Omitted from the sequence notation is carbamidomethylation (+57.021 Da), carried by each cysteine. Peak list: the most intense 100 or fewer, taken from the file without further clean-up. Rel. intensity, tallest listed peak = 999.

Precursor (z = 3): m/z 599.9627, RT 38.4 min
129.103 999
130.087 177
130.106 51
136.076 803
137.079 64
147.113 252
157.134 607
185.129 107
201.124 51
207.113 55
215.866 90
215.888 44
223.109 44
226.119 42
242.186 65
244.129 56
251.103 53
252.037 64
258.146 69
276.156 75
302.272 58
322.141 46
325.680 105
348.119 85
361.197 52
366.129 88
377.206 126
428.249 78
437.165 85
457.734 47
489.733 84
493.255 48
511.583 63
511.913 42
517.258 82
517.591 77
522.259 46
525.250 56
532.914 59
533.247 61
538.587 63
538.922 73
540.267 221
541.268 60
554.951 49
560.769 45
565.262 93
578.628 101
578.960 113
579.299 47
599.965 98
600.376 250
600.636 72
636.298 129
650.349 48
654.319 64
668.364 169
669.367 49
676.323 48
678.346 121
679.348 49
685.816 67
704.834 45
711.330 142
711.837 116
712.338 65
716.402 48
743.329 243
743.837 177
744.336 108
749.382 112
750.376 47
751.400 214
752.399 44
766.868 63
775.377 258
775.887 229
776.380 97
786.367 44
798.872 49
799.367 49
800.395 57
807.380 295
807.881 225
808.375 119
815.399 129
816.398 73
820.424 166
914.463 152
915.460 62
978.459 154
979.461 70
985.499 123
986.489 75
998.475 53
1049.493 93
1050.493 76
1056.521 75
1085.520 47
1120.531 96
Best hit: ALKDSYAAYM(+15.99)KYTEK
Reliability: high
Modified residues: oxidation on M10
Chemical formula: C81H124N18O26S
Mass error: +0.4 ppm
Intensity explained: 78%
Backbone bonds with an ion: 13 of 14
Taxon: Ectocarpus siliculosus
Measured neutral mass: 1796.866 Da
Residues the ladder does not order: A1-L2
Ion assignments: y1-H2O (129.103) | y1-NH3 (130.087) | y1-H2O iso1 (130.106) | Y immonium (136.076) | Y immonium iso1 (137.079) | y1 (147.113) | a2 (157.134) | b2 (185.129) | int(SY-CO) (223.109) | int(LK) (242.186) | int(KD) (244.129) | int(SY) (251.103) | b5²⁺ (258.146) | y2 (276.156) | int(SYA) (322.141) | y5-H2O²⁺ (325.680) | int(DSY-H2O) (348.119) | int(DSY) (366.129) | y3 (377.206) | b4 (428.249) | int(DSYA) (437.165) | y7-CH4SO²⁺ (457.734) | y7²⁺ (489.733) | y8-CH4SO²⁺ (493.255) | y4-H2O (522.259) | y8²⁺ (525.250) | y13³⁺ (538.587) | y13³⁺ iso1 (538.922) | y4 (540.267) | y4 iso1 (541.268) | y9²⁺ (560.769) | prec-CH4SO³⁺ (578.628) | prec-CH4SO³⁺ iso1 (578.960) | prec-CH4SO³⁺ iso2 (579.299) | prec³⁺ (599.965) | y5-H2O (650.349) | y5 (668.364) | y5 iso1 (669.367) | b6 (678.346) | b6 iso1 (679.348) | y11²⁺ (685.816) | b12²⁺ (711.330) | b12²⁺ iso1 (711.837) | b12²⁺ iso2 (712.338) | y12²⁺ (743.329) | y12²⁺ iso1 (743.837) | y12²⁺ iso2 (744.336) | b7 (749.382) | y6-CH4SO (751.400) | y6-CH4SO iso1 (752.399) | y13-CH4SO²⁺ (775.377) | y13-NH3²⁺ (798.872) | y13-NH3²⁺ iso1 (799.367) | y13²⁺ (807.380) | y13²⁺ iso1 (807.881) | y6 (815.399) | y6 iso1 (816.398) | b8 (820.424) | y7-CH4SO (914.463) | y7-CH4SO iso1 (915.460) | y7 (978.459) | y7 iso1 (979.461) | y8-CH4SO (985.499) | y8 (1049.493) | y8 iso1 (1050.493) | y9 (1120.531)

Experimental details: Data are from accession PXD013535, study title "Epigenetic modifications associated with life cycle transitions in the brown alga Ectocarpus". This sample is of Ectocarpus siliculosus origin. Conditions of this sample: strain: Ec32; material: histones from isolated nuclei; extract: acid-extracted histones, SDS-PAGE gel band, protease digest. Peptides were produced with trypsin as the protease. Spectra were acquired by HCD fragmentation; the instrument was Q Exactive HF-X.